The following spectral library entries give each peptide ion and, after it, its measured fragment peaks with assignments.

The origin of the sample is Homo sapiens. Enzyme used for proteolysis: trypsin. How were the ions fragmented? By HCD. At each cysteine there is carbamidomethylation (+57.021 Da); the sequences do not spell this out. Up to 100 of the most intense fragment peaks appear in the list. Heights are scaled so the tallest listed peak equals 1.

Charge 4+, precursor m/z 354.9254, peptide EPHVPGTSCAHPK
[
> 102.056 0.041 (a1)
> 105.067 0.113
> 110.072 1.000 (Imm-H)
> 112.088 0.056
> 113.072 0.071
> 116.017 0.093
> 116.072 0.079
> 118.033 0.043
> 120.082 0.078
> 129.103 0.478 (y1-H2O)
> 130.087 0.228 (y1-NH3)
> 131.082 0.091 (internal GT-CO)
> 133.044 0.190 (Imm-C(cam))
> 136.077 0.098
> 141.067 0.064 (internal GT-H2O)
> 143.082 0.064
> 147.114 0.403 (y1)
> 155.083 0.198 (internal PG)
> 155.119 0.056
> 159.078 0.062 (internal GT)
> 161.093 0.092 (internal TS-CO)
> 173.093 0.043
> 173.581 0.045 (b3-H2O²⁺)
> 175.120 0.087
> 178.054 0.081
> 181.097 0.137
> 181.110 0.047
> 183.114 0.074
> 189.088 0.051 (internal TS)
> 191.083 0.404
> 195.077 0.069
> 200.104 0.071
> 201.125 0.056
> 208.654 0.057
> 209.094 0.059 (b2-H2O)
> 209.117 0.276
> 209.141 0.217 (internal HV-CO)
> 226.156 0.270 (y2-H2O)
> 227.140 0.052 (y2-NH3)
> 227.598 0.041
> 228.099 0.091
> 232.141 0.077
> 234.961 0.048
> 235.120 0.211 (internal PH)
> 237.136 0.181 (internal HV)
> 240.172 0.148
> 242.453 0.066
> 244.167 0.997 (y2)
> 246.129 0.197
> 248.071 0.058 (internal SC)
> 257.643 0.155
> 260.199 0.048
> 268.167 0.168
> 274.124 0.041
> 293.899 0.043
> 302.163 0.070
> 306.652 0.129 (y5²⁺)
> 307.149 0.048
> 312.819 0.211
> 318.159 0.087
> 318.822 0.108 (y9³⁺)
> 327.205 0.082
> 327.673 0.119
> 333.146 0.052
> 341.665 0.041
> 345.919 0.333
> 346.151 0.827 (b3-H2O)
> 346.668 0.066
> 350.167 0.138 (y6²⁺)
> 363.218 0.046 (y3-H2O)
> 364.163 0.142 (b3)
> 369.135 0.143 (internal CAH)
> 370.505 0.162
> 371.189 0.084
> 381.225 0.089 (y3)
> 391.686 0.066 (y7-H2O²⁺)
> 400.690 0.047 (y7²⁺)
> 410.692 0.044
> 411.192 0.053
> 416.299 0.061
> 417.227 0.748
> 420.198 0.328 (y8-H2O²⁺)
> 428.173 0.096
> 434.264 0.212
> 445.222 0.997 (b4-H2O)
> 452.264 0.202 (y4)
> 456.167 0.105 (internal SCAH)
> 468.724 0.140 (y9-H2O²⁺)
> 482.237 0.052
> 496.291 0.083
> 547.351 0.048
> 568.234 0.093
> 596.225 0.096
> 599.297 0.102 (b6-H2O)
> 611.318 0.196
> 612.297 0.220 (y5)
> 665.284 0.042
> 693.282 0.080
> 699.327 0.176 (y6)
> 839.385 0.048 (y8-H2O)
]
Confidence: secure, 99%

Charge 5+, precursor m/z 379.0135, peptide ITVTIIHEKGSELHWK
[
> 110.071 0.250 (Imm-H)
> 120.081 0.025
> 128.107 0.101
> 129.102 0.137 (y1-H2O)
> 130.086 0.051 (y1-NH3)
> 136.075 0.078
> 142.123 0.108
> 143.117 0.027
> 147.113 0.089 (y1)
> 155.117 0.050
> 159.091 0.115 (Imm-W)
> 166.061 0.066
> 169.132 0.026
> 173.128 1.000 (internal TV-CO)
> 175.119 0.091
> 183.112 0.084 (internal TV-H2O)
> 187.144 0.938 (a2)
> 197.128 0.056 (b2-H2O)
> 199.180 0.099 (internal II-CO)
> 201.123 0.194 (internal TV)
> 207.112 0.022
> 215.139 0.306 (b2)
> 223.154 0.028 (internal IH-CO)
> 227.174 0.048 (internal II)
> 233.164 0.028
> 234.123 0.052
> 239.113 0.024 (internal HE-CO)
> 240.134 0.021
> 240.157 0.023
> 249.184 0.047
> 251.150 0.256 (internal IH)
> 256.108 0.054
> 267.108 0.123 (internal HE)
> 273.156 0.057 (internal KGS)
> 274.186 0.100
> 284.159 0.049 (internal TVT-H2O)
> 288.175 0.057
> 292.170 0.055 (y4²⁺)
> 296.197 0.059 (b3-H2O)
> 302.170 0.021 (internal TVT)
> 316.165 0.023 (y2-NH3)
> 324.144 0.057 (internal HW)
> 324.216 0.066
> 333.192 0.249 (y2)
> 381.179 0.021
> 397.244 0.026 (b4-H2O)
> 411.542 0.026
> 415.253 0.042 (b4)
> 417.548 0.160 (y10³⁺)
> 428.717 0.022 (y7²⁺)
> 437.251 0.212
> 440.743 0.058
> 445.724 0.021
> 455.241 0.209 (y11³⁺)
> 459.721 0.064
> 470.252 0.114 (y3)
> 472.324 0.064
> 492.936 0.052 (y12³⁺)
> 493.271 0.058 (y12³⁺+i)
> 499.322 0.052
> 508.287 0.383 (internal IHEK)
> 512.269 0.049
> 516.264 0.062
> 520.614 0.042
> 520.947 0.055
> 526.618 0.175 (y13³⁺)
> 526.952 0.276 (y13³⁺+i)
> 538.764 0.049
> 548.280 0.064 (y9-H2O²⁺)
> 552.766 0.079
> 557.285 0.068 (y9²⁺)
> 561.767 0.054
> 568.814 0.026
> 575.353 0.053
> 583.332 0.088 (y4)
> 595.312 0.023
> 607.354 0.022
> 609.312 0.054
> 609.804 0.022
> 616.808 0.043 (y10-H2O²⁺)
> 617.308 0.047 (y10-NH3²⁺)
> 618.808 0.043
> 619.395 0.024
> 623.331 0.022
> 625.816 0.499 (y10²⁺)
> 652.338 0.023
> 673.355 0.038 (y11-H2O²⁺)
> 682.357 0.548 (y11²⁺)
> 716.866 0.052
> 738.901 0.028 (y12²⁺)
> 739.401 0.049 (y12²⁺+i)
> 781.390 0.082 (y6-H2O)
> 789.423 0.045 (y13²⁺)
> 794.409 0.026
> 799.406 0.029 (y6)
> 838.418 0.026 (y7-H2O)
> 856.430 0.193 (y7)
> 918.440 0.024
> 984.523 0.139 (y8)
> 1113.563 0.097 (y9)
]
Confidence: secure, 99%

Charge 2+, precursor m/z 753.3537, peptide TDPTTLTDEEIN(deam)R
[
> 102.056 0.113 (Imm-E)
> 110.072 0.264
> 115.087 0.037
> 116.071 0.037
> 120.081 0.186
> 129.066 0.056
> 129.103 0.106
> 130.051 0.027
> 130.087 0.117
> 136.076 0.365
> 143.118 0.042
> 145.019 0.027
> 147.113 0.063
> 155.082 0.031
> 157.134 0.054
> 171.077 0.155
> 171.113 0.369 (internal PT-CO)
> 175.120 0.523 (y1)
> 181.062 0.032
> 181.097 0.221 (internal PT-H2O)
> 185.093 0.097
> 187.144 0.125 (internal TL-CO)
> 189.088 0.215 (a2)
> 197.129 0.032 (internal TL-H2O)
> 199.071 0.059 (b2-H2O)
> 199.108 0.396 (internal PT)
> 199.181 0.033
> 201.124 0.036
> 209.140 0.142
> 215.139 0.159 (internal TL)
> 217.083 0.206 (b2)
> 226.083 0.051
> 231.099 0.040
> 237.135 0.128
> 242.150 0.026
> 243.134 0.053 (internal EI)
> 245.077 0.041 (internal DE)
> 256.129 0.042
> 258.113 0.031
> 264.135 0.167
> 265.119 0.034
> 272.173 0.053
> 281.129 0.035
> 282.145 0.357 (internal PTT-H2O)
> 284.196 0.043
> 290.146 0.108 (y2)
> 296.128 0.054 (b3-H2O)
> 300.156 0.196 (internal PTT)
> 315.172 0.030
> 325.113 0.028
> 332.192 0.037
> 338.182 0.046
> 341.109 0.110
> 341.219 0.034
> 355.955 0.027
> 370.161 0.032
> 371.037 0.029
> 379.162 0.048
> 385.204 0.045
> 395.230 0.038
> 397.173 0.116 (b4-H2O)
> 403.230 0.054 (y3)
> 413.238 0.050 (internal PTTL)
> 415.185 0.043 (b4)
> 480.214 0.036
> 498.214 0.035
> 507.555 0.033
> 516.231 0.043 (b5)
> 532.274 0.137 (y4)
> 537.261 0.191 (y9-H2O²⁺)
> 574.284 0.042
> 575.282 0.047
> 593.292 0.039
> 603.635 0.032
> 611.303 0.118 (b6-H2O)
> 627.305 0.178
> 629.313 0.057 (b6)
> 636.312 0.195 (y11-H2O²⁺)
> 645.316 0.894 (y11²⁺)
> 651.277 0.042
> 661.318 0.292 (y5)
> 681.809 0.031
> 686.835 0.040
> 696.451 0.035
> 704.338 0.035
> 722.345 0.164
> 744.329 0.030
> 776.343 0.487 (y6)
> 823.392 0.043
> 876.403 0.053
> 877.392 1.000 (y7)
> 972.446 0.042
> 986.450 0.111
> 989.491 0.033
> 990.478 0.448 (y8)
> 1091.522 0.567 (y9)
> 1192.577 0.250 (y10)
> 1193.556 0.138
> 1202.541 0.150
> 1289.596 0.132
]
Confidence: secure, 99%

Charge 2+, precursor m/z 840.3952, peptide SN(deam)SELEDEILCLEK
[
> 101.072 0.291
> 102.056 0.263 (Imm-E)
> 105.067 0.086
> 110.073 0.089
> 118.033 0.152
> 120.082 1.000
> 129.103 0.778 (y1-H2O)
> 130.051 0.154
> 130.066 0.303
> 130.087 0.396 (y1-NH3)
> 133.044 0.317 (Imm-C(cam))
> 136.076 0.578
> 143.119 0.113
> 147.114 0.677 (y1)
> 157.061 0.113
> 157.134 0.087
> 159.092 0.283
> 169.098 0.149
> 169.134 0.094
> 171.113 0.157
> 173.129 0.245
> 175.073 0.093 (a2)
> 175.120 0.264
> 181.098 0.111
> 183.150 0.411
> 185.056 0.098 (b2-H2O)
> 185.093 0.158
> 185.166 0.696
> 187.072 0.093
> 187.145 0.091
> 189.088 0.097
> 197.130 0.125
> 199.072 0.265
> 199.108 0.110
> 199.182 0.099
> 201.124 0.469
> 203.068 0.358 (b2)
> 204.136 0.095
> 211.145 0.391
> 213.160 0.366
> 215.140 0.313
> 216.099 0.151
> 217.083 0.265
> 226.084 0.094
> 227.104 0.137
> 227.177 0.126
> 228.135 0.129
> 229.120 0.101
> 231.099 0.148
> 240.136 0.107
> 242.151 0.117
> 243.111 0.123
> 243.135 0.365
> 244.094 0.265
> 244.167 0.133
> 245.078 0.109
> 246.129 0.143
> 258.145 0.271 (y2-H2O)
> 270.108 0.089
> 272.089 0.354 (b3-H2O)
> 274.124 0.131
> 276.159 0.138 (y2)
> 290.100 0.373 (b3)
> 298.141 0.089
> 314.099 0.140 (internal N(deam)SE-H2O)
> 332.111 0.158 (internal N(deam)SE)
> 341.220 0.248
> 373.138 0.088
> 374.123 0.107 (internal EDE)
> 383.121 0.355
> 389.240 0.282 (y3)
> 401.132 0.476 (b4-H2O)
> 416.214 0.333
> 419.143 0.259 (b4)
> 469.199 0.141
> 487.203 0.096 (internal ELED)
> 504.230 0.142
> 514.216 0.149 (b5-H2O)
> 516.251 0.095 (internal EILC)
> 549.276 0.830 (y4)
> 600.291 0.088
> 602.317 0.263
> 662.358 0.578 (y5)
> 722.348 0.157
> 775.436 0.399 (y6)
> 779.411 0.105
> 780.414 0.310
> 794.383 0.091
> 831.357 0.103
> 860.428 0.096
> 886.470 0.104 (y7-H2O)
> 904.473 0.400 (y7)
> 1018.427 0.117 (b9)
> 1019.514 0.972 (y8)
> 1049.448 0.092
> 1130.546 0.097 (y9-H2O)
> 1148.553 0.876 (y9)
> 1261.651 0.441 (y10)
> 1262.629 0.318
> 1391.657 0.088
]
Confidence: secure, 99%

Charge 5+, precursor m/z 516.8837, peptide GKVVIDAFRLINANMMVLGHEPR
[
> 110.072 0.072 (Imm-H)
> 120.082 0.061 (Imm-F)
> 129.103 0.267
> 158.100 0.048
> 167.093 0.027 (internal GH-CO)
> 169.098 0.048 (b2-NH3)
> 170.092 0.036
> 171.150 0.072 (internal VV-CO)
> 175.120 0.137 (y1)
> 183.150 0.033
> 185.165 0.142 (internal VI-CO)
> 186.088 0.072 (internal NA)
> 186.124 0.273 (b2)
> 187.090 0.087
> 195.088 0.084 (internal GH)
> 199.145 0.049 (internal VV)
> 203.122 0.210 (internal MV-CO)
> 213.160 0.055 (internal VI)
> 229.119 0.040 (internal ID)
> 231.117 0.095 (internal MV)
> 235.094 0.076 (internal MM-CO)
> 235.179 0.060
> 240.171 0.045 (b5-H2O²⁺)
> 246.091 0.032 (internal NM)
> 249.099 0.028 (internal HE-H2O)
> 254.162 0.031 (y2-H2O)
> 255.146 0.056 (y2-NH3)
> 256.168 0.047
> 263.089 0.105 (internal MM)
> 267.110 0.060 (internal HE)
> 267.182 0.245 (b3-H2O)
> 268.166 0.030 (b3-NH3)
> 269.641 0.209 (y4²⁺)
> 272.173 1.000 (y2)
> 280.633 0.033
> 285.193 0.203 (b3)
> 298.152 0.224 (y5²⁺)
> 300.101 0.034
> 308.172 0.042 (internal LGH)
> 324.132 0.113 (internal GHE)
> 327.239 0.045 (internal KVV)
> 354.694 0.271 (y6²⁺)
> 355.144 0.034
> 355.236 0.061
> 356.268 0.085 (a4)
> 362.157 0.045 (internal MMV)
> 366.251 0.035 (b4-H2O)
> 375.214 0.029 (internal AFR)
> 377.133 0.038 (internal NMM)
> 383.206 0.036 (y3-H2O)
> 384.262 0.317 (b4)
> 398.277 0.034
> 401.215 0.123 (y3)
> 404.228 0.245 (y7²⁺)
> 437.215 0.088 (internal LGHE)
> 469.750 0.190 (y8²⁺)
> 490.239 0.043 (internal DAFR)
> 493.795 0.120 (b9²⁺)
> 497.348 0.088 (b5)
> 535.270 0.089 (y9²⁺)
> 538.276 0.170 (y4)
> 550.336 0.103 (b10²⁺)
> 592.881 0.032
> 595.297 0.823 (y5)
> 603.327 0.067
> 606.877 0.041 (b11²⁺)
> 607.381 0.048 (b11²⁺+i)
> 612.374 0.062 (b6)
> 644.391 0.049
> 663.898 0.082 (b12²⁺)
> 667.323 0.042
> 683.410 0.031 (b7)
> 699.418 0.050 (b13²⁺)
> 702.400 0.037
> 708.381 0.717 (y6)
> 715.430 0.076
> 716.415 0.078
> 718.356 0.044
> 756.442 0.036 (b14²⁺)
> 760.938 0.045
> 769.448 0.070
> 801.465 0.038
> 807.450 0.285 (y7)
> 829.487 0.035
> 830.459 0.103
> 900.503 0.044
> 901.494 0.057
> 914.551 0.027
> 938.489 0.098 (y8)
> 943.540 0.063
> 986.581 0.034 (b9)
> 998.509 0.031
> 1014.581 0.028
> 1015.541 0.071
> 1041.543 0.036
> 1042.597 0.070
> 1099.670 0.028 (b10)
> 1129.608 0.028
> 1141.672 0.039
> 1212.737 0.033
]
Confidence: secure, 99%

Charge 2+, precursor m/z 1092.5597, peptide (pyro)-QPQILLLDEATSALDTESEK
[
> 101.072 0.066 (Imm-Q)
> 120.081 0.305
> 129.103 0.109 (y1-H2O)
> 130.087 0.066 (y1-NH3)
> 136.076 0.086
> 147.113 0.161 (y1)
> 169.134 0.078
> 171.113 0.034
> 175.120 0.025
> 180.102 0.383
> 183.149 0.071
> 187.072 0.069
> 193.097 0.023
> 197.128 0.115
> 199.072 0.025
> 199.181 0.028 (internal IL-CO)
> 200.139 0.032
> 201.123 0.058
> 211.144 0.025
> 213.161 0.023
> 214.155 0.121 (internal QI-CO)
> 218.150 0.030
> 221.092 0.073
> 226.119 0.025 (internal PQ)
> 227.177 0.024 (internal IL)
> 228.135 0.024
> 233.165 0.065
> 242.150 0.064 (internal QI)
> 244.100 0.036
> 258.146 0.035 (y2-H2O)
> 261.127 0.225
> 261.156 0.038
> 295.110 0.030
> 310.177 0.118
> 326.171 0.030
> 327.204 0.030
> 337.151 0.869 (b3)
> 343.162 0.056
> 355.234 0.026 (internal QIL)
> 363.186 0.159 (y3)
> 368.160 0.192
> 377.146 0.086
> 408.195 0.034
> 422.240 0.589 (a4)
> 450.236 1.000 (b4)
> 481.246 0.054
> 492.232 0.035 (y4)
> 496.221 0.027
> 510.290 0.077
> 524.184 0.024
> 535.323 0.060 (a5)
> 563.320 0.957 (b5)
> 568.238 0.028
> 573.268 0.024
> 593.278 0.112 (y5)
> 611.341 0.034
> 619.799 0.032
> 636.230 0.053
> 637.254 0.034
> 646.316 0.024
> 676.404 0.461 (b6)
> 708.304 0.197 (y6)
> 767.301 0.027
> 789.487 0.103 (b7)
> 790.288 0.028
> 821.392 0.117 (y7)
> 840.448 0.034
> 890.352 0.025
> 892.419 0.098 (y8)
> 893.434 0.061
> 958.373 0.060
> 959.390 0.028
> 979.459 0.183 (y9)
> 1030.587 0.054
> 1038.466 0.034
> 1042.496 0.086
> 1080.503 0.150 (y10)
> 1081.491 0.081
> 1082.520 0.030
> 1129.541 0.121
> 1134.535 0.032 (y11-NH3)
> 1151.528 0.081 (y11)
> 1168.609 0.027
> 1197.119 0.029
> 1200.561 0.073
> 1201.572 0.073
> 1253.647 0.057
> 1280.576 0.089 (y12)
> 1287.611 0.182
> 1289.630 0.109
> 1290.608 0.024
> 1356.763 0.027
> 1395.626 0.105 (y13)
> 1396.602 0.095
> 1400.680 0.074
> 1402.702 0.034
> 1508.703 0.102 (y14)
> 1578.774 0.064
> 1621.774 0.056 (y15)
> 1864.932 0.025
]
Confidence: secure, 99%